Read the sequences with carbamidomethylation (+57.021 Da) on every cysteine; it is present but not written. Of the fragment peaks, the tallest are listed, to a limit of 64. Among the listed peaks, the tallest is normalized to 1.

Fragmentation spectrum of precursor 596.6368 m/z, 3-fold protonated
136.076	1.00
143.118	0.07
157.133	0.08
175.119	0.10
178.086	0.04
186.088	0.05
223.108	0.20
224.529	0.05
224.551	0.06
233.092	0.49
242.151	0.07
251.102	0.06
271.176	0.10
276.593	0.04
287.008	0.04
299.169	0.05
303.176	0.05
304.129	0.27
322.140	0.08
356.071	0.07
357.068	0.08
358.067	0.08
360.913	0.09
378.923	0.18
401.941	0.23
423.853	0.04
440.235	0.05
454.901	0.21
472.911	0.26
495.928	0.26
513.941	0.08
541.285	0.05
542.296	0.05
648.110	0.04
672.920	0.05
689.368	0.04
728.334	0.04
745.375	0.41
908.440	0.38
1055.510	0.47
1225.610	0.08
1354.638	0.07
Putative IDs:
#1 YSALGAGIFYGFTHQR	secure, 99%
Modified residues: none; Formula: C84H118N22O22; Precursor mass error: +5.3 ppm; From protein: ATP synthase F(0) complex subunit e, mitochondrial (SMACR_04638, A0A8S9A4Z9); Taxon: Sordaria macrospora; Order not shown by the fragments: Y1-S2, L4-A6, G7-I8, G11-F12
What each peak is: imm Y = 136.076; y1 = 175.119; internal GAG = 186.088; a2 = 223.108; b2-H2O = 233.092; internal ALG = 242.151; b2 = 251.102; internal LGAG = 299.169; y2 = 303.176; b3-H2O = 304.129; b3 = 322.140; y3 = 440.235; y4 = 541.285; y6 = 745.375; y7 = 908.440; y8 = 1055.510; y10 = 1225.610

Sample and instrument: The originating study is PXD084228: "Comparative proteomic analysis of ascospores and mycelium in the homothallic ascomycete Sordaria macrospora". Sample species: Sordaria macrospora. Conditions of this sample: genotype: wild type; medium: SWG medium. Proteins were subjected to digestion with trypsin. Recorded with HCD fragmentation (instrument: Q Exactive HF).